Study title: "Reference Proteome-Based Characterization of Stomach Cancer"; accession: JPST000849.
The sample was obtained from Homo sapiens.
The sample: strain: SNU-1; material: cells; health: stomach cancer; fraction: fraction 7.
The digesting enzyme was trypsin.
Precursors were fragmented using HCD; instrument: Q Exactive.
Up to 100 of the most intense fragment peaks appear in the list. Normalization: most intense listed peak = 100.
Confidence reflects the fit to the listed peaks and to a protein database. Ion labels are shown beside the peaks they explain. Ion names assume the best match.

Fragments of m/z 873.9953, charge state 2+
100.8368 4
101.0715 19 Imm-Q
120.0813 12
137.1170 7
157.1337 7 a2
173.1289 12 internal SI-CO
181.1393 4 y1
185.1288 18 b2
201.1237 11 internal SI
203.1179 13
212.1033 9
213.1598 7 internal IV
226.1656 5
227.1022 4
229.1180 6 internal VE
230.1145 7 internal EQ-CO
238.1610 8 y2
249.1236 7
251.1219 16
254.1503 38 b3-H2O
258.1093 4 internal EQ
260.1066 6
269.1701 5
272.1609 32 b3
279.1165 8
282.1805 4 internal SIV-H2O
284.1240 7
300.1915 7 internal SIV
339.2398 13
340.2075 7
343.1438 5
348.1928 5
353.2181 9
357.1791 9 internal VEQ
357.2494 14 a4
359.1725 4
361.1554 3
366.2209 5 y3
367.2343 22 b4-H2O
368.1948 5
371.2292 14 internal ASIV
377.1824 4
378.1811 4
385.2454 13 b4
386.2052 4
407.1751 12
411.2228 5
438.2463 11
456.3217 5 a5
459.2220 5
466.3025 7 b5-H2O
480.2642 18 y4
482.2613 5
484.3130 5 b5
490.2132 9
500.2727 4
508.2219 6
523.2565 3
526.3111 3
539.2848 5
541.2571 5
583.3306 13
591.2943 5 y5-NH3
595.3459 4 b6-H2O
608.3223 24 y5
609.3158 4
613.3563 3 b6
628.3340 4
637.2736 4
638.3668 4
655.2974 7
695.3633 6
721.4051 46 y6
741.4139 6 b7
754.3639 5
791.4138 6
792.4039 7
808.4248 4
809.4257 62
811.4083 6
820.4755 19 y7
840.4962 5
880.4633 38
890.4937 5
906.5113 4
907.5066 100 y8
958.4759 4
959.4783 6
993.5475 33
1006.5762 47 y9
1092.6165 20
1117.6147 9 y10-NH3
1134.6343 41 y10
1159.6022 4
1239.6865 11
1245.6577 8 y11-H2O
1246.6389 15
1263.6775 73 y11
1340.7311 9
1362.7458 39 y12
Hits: {"LASIVEQVSVLQNQGR[Label:13C(6)]": "high"}
Mass error: +1.7 ppm
Matched intensity: 58%
Bonds covered: 14 of 15
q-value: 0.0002
From protein: Delta-1-pyrroline-5-carboxylate synthase (ALDH18A1, P54886)
Neutral mass: 1745.976 Da
Stretches of unproven order: L1-A2